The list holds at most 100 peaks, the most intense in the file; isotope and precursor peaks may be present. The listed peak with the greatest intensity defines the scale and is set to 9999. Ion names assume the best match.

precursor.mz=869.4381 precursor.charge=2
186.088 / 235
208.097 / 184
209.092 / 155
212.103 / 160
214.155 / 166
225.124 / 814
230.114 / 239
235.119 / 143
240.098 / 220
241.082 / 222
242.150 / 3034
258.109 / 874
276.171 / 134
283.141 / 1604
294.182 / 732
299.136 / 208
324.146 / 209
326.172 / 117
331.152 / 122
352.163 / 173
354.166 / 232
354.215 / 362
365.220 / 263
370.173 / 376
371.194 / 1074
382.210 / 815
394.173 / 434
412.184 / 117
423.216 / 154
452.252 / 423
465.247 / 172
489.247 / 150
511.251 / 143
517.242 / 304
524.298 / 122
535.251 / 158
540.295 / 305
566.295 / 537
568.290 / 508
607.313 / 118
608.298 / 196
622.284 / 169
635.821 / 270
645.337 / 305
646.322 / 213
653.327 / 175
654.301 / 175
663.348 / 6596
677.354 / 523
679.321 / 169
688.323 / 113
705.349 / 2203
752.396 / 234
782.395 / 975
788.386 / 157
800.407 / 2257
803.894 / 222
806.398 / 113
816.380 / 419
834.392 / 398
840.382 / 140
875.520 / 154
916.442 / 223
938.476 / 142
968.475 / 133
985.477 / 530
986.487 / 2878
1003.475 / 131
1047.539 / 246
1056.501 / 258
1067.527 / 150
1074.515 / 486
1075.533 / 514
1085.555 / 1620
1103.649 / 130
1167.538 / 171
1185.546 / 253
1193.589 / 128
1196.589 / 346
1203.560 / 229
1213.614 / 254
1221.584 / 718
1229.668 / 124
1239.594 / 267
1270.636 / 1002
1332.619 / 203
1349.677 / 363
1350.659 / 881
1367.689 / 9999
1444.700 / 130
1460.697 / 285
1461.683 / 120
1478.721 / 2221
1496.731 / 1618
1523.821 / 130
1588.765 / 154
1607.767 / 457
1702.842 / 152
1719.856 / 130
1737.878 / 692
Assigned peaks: 186.09 GQ internal; 212.10 PN internal; 214.16 a2; 225.12 b2-NH3; 230.11 QE-CO internal; 235.12 HP internal; 240.10 QE-H2O internal; 242.15 b2; 258.11 QE internal; 276.17 y2-H2O; 283.14 PGQ internal; 294.18 y2; 299.14 PNS internal; 324.15 WH internal; 354.17 b3-NH3; 365.22 y3; 370.17 PNSA internal; 371.19 b3; 382.21 PGQV internal; 412.18 QEPG internal; 423.22 VWH internal; 452.25 y4; 517.24 PNSAF internal; 566.30 y5; 568.29 PGQVW internal; 607.31 y10++; 635.82 y11++; 645.34 y6-H2O; 646.32 y6-NH3; 653.33 b6; 663.35 y6; 705.35 PGQVWH internal; 752.40 b7; 782.40 y7-H2O; 800.41 y7; 803.89 y14-H2O++; 938.48 b8; 968.48 y8-H2O; 986.49 y8; 1047.54 a9; 1075.53 b9; 1085.56 y9; 1196.59 y10-NH3; 1213.61 y10; 1270.64 y11; 1349.68 y12-H2O; 1350.66 y12-NH3; 1367.69 y12; 1444.70 b13; 1478.72 y13-H2O; 1496.73 y13; 1607.77 y14-NH3; 1737.88 precursor
Assignment: IQEPGQVWHPNSAFK
Reliability: almost certain
Mass error: -1.0 ppm
Explained intensity: 83%
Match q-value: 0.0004
Protein match: Acetyl-CoA carboxylase (ACC1, Q00955)
Position in protein: 1917-1931
Observed mass: 1736.862 Da

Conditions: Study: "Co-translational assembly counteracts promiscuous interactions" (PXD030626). Taxon: Saccharomyces cerevisiae. Recorded for this sample: material: affinity pull-down eluate. The sample was digested using trypsin. Instrument | Orbitrap Fusion Lumos. The peak lists were processed by MaxQuant, which moves fragments of known charge to their 1+ m/z.